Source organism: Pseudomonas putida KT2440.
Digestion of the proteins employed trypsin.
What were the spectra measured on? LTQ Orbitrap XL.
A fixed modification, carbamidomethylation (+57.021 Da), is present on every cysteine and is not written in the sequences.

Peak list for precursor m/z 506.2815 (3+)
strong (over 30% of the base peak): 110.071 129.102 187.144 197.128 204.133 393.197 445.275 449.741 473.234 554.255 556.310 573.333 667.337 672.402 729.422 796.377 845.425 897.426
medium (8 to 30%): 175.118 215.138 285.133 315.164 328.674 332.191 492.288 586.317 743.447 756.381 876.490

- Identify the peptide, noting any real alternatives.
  {"KGEASISTAVQLQGK": "99%"}

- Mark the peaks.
  204.133 → y2 +GK
332.191 → y3 +Q
445.275 → y4 +L
573.333 → y5 +Q
672.402 → y6 +V
315.164 → b3 +KGE
473.234 → b5 +AS
586.317 → b6 +I
845.425 → b9 +STA
129.102 → y1-18
556.310 → y5-17
756.381 → b8-18

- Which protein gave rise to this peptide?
  Bifunctional purine biosynthesis protein PurH (purH, Q88DK3), residues 245 to 259.